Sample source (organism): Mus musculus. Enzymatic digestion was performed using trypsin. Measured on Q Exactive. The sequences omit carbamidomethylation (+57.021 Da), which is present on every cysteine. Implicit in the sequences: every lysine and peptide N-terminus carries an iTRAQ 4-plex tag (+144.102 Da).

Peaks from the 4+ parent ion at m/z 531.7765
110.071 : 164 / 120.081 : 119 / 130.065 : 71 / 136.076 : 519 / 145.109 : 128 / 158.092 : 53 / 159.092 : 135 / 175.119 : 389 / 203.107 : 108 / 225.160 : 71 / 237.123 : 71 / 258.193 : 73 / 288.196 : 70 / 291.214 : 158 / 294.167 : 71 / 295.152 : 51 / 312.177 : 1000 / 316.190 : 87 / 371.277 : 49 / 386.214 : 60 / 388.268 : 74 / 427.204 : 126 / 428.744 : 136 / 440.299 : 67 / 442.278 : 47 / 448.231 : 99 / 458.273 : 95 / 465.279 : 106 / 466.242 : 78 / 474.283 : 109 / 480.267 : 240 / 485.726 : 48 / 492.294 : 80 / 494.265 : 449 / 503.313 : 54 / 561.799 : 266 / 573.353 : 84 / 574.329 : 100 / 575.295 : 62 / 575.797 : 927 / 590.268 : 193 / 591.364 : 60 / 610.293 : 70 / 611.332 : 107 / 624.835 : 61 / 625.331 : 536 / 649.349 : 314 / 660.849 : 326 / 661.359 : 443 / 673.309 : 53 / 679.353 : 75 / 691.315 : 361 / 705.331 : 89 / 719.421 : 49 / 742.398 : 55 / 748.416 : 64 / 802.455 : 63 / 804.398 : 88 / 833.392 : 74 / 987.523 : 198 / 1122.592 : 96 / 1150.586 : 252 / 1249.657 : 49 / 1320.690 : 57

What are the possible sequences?
VEVRPMMYVALTYDHR [99%]

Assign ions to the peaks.
imm(H) = 110.071, imm(Y) = 136.076, tag ion = 145.109, y1-NH3 = 158.092, y1 = 175.119, y2-H2O = 294.167, y2-NH3 = 295.152, y2 = 312.177, y3 = 427.204, b6 2+ = 428.744, b7 2+ = 494.265, b8 2+ = 575.797, y4 = 590.268, b9 2+ = 625.331, b10 2+ = 660.849, y5-H2O = 673.309, y5 = 691.315, y6 = 804.398, b7 = 987.523, a8 = 1122.592, b8 = 1150.586, b9 = 1249.657, b10 = 1320.690